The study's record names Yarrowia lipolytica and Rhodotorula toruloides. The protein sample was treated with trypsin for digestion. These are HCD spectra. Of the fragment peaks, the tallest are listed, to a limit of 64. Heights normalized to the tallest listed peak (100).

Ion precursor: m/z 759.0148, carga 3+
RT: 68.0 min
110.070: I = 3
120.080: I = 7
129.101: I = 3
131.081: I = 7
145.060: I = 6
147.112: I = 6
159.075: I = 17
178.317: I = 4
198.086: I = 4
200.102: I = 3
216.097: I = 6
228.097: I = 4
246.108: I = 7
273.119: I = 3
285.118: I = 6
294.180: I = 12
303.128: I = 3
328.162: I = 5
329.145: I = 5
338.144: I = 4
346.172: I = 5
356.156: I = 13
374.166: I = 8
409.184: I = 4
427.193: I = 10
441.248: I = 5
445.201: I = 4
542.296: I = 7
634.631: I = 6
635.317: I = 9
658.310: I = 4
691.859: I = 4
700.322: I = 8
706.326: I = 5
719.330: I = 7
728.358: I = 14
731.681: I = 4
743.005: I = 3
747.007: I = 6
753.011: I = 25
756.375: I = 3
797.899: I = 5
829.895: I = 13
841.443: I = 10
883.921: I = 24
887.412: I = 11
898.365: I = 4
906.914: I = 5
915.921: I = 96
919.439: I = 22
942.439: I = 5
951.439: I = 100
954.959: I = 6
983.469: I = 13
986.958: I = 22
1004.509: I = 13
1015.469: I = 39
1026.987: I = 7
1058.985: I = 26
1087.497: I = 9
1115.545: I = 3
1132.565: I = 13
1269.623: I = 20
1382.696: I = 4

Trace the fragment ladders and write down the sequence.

Neutral mass 2274.023 Da (precursor m/z 759.0148, 3+).

From the C-terminus, the y series, with water plus one proton (19.018) as its origin:
y1 147.112: +128.094 = K
y2 294.180: +147.068 = F
y3 441.248: +147.068 = F
y4 542.296: +101.048 = T
y? 728.358: +186.062 = possibly W, or A + D, or E + G
y? 841.443: +113.085 = L/I
y? 1004.509: +163.066 = Y
y? 1132.565: +128.056 = Q
y? 1269.623: +137.058 = H
y? 1382.696: +113.073 = L/I
Remaining mass between the last y ion and MH+: 892.33 = an unassigned stretch

The b-ion series, read from the N-terminus, with a start of 1.007 (one proton):
b2 159.075: +158.068 = possibly A + S, or G + T
b3 246.108: +87.033 = S
b4 303.128: +57.020 = G
b5 374.166: +71.038 = A
b6 445.201: +71.035 = A

Joining the ladders at b 445.201 and y 1382.696: 448.14 = an unassigned stretch

Reading, N- to C-terminus: [158.068 Da]SGAA[448.14 Da]LHQYL[186.062 Da]TFFK (unresolved stretches are given as masses). L is written for L/I.

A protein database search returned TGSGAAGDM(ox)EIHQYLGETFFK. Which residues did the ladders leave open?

The gap of 158.068 is TG, calculated 158.069.
The gap of 448.14 is GDM(ox)E, calculated 448.126.
The gap of 186.062 is GE, calculated 186.064.
Whole peptide: calculated 2274.026 Da, measured 2274.023.

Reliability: near certain, 99%
Peak annotations:
H immonium	110.070
F immonium	120.080
y1-H2O+	129.101
a2+	131.081
internal GS	145.060
y1+	147.112
b2+	159.075
internal SGA-H2O	198.086
internal GAA	200.102
internal SGA	216.097
b3-H2O+	228.097
b3+	246.108
internal GSGA	273.119
b4-H2O+	285.118
y2+	294.180
b4+	303.128
a5+	346.172
b5-H2O+	356.156
b5+	374.166
b6-H2O+	427.193
y3+	441.248
b6+	445.201
y4+	542.296
y10++	635.317
y11++	691.859
y19+++	706.326
y6+	728.358
prec-H2O+++	753.011
y12++	756.375
y13-CH4SO++	797.899
y13++	829.895
y7+	841.443
y15-CH4SO++	883.921
y14++	887.412
y15-H2O++	906.914
y15++	915.921
y16-CH4SO++	919.439
y16-H2O++	942.439
y16++	951.439
y17-CH4SO++	954.959
y18-CH4SO++	983.469
y17++	986.958
y8+	1004.509
y18++	1015.469
y19-CH4SO++	1026.987
y19++	1058.985
y20++	1087.497
y9-NH3+	1115.545
y9+	1132.565
y10+	1269.623
y11+	1382.696